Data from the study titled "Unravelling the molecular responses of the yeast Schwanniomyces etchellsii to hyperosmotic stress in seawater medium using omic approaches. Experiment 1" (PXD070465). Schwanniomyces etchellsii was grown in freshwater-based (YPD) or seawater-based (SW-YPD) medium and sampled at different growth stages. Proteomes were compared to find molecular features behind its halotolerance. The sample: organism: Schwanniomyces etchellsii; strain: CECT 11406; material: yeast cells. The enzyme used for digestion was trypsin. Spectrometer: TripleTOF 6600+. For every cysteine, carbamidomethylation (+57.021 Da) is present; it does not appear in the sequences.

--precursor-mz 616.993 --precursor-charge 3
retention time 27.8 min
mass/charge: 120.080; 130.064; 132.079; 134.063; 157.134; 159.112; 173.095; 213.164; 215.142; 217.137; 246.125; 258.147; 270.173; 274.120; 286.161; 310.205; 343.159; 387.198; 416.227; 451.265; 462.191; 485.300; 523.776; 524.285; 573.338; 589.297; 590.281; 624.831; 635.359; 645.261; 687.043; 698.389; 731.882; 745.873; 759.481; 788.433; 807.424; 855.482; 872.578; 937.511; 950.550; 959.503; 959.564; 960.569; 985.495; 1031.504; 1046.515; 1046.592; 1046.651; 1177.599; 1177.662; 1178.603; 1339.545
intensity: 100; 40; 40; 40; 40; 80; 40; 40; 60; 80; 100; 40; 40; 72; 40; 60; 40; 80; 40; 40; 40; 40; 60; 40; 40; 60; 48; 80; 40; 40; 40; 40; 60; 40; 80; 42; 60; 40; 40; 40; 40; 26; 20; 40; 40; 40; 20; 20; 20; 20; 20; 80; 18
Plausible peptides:
1) SWITIAPGSFYGHTIAK (90%)
Modified residues: none | Elemental formula: C88H129N21O23 | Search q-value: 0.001 | Neutral mass: 1847.957 Da | Residues the ladder does not order: S1-W2, T4-I5, P7-K17
Annotated peaks: 120.08 (immonium F); 246.13 (a2); 387.20 (b3); 624.83 (y12++); 274.12 (b2); 589.30 (y11++); 731.88 (y14++); 807.42 (b15-H2O++); 788.43 (y15++); 1177.60 (y11)